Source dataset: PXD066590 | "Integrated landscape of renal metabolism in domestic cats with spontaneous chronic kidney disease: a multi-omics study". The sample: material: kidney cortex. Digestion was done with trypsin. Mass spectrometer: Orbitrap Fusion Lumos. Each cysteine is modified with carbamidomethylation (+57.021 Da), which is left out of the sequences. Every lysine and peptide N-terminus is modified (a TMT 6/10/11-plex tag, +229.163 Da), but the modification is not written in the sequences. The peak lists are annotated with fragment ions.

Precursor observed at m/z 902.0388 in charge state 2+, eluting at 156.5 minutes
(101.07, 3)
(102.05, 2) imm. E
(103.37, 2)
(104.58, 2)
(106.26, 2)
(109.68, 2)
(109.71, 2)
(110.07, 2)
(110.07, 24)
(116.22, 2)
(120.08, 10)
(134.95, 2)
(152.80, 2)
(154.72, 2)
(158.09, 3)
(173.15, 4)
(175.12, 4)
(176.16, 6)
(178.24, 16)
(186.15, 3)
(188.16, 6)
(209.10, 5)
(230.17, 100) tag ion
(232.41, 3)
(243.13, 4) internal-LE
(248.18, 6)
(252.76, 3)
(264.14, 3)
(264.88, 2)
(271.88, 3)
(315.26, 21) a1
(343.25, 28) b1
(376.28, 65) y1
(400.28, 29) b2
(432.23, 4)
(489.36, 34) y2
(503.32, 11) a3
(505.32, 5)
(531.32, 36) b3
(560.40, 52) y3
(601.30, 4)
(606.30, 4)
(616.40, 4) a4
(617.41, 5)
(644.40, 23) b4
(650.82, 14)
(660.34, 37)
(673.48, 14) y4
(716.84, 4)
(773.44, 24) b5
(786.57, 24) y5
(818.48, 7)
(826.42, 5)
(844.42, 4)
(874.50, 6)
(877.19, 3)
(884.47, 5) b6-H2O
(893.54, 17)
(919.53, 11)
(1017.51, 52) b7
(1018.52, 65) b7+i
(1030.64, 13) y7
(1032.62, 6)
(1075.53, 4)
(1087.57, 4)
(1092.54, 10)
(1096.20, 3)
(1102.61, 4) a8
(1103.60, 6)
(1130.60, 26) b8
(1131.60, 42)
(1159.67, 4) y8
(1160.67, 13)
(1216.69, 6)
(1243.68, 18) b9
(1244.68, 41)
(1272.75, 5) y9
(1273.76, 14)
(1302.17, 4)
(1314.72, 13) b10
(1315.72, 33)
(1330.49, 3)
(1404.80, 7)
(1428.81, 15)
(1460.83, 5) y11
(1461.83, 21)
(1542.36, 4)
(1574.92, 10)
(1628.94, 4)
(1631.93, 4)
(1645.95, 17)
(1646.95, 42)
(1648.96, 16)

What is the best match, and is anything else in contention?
{"LGMLEEDLIALK": 0.99}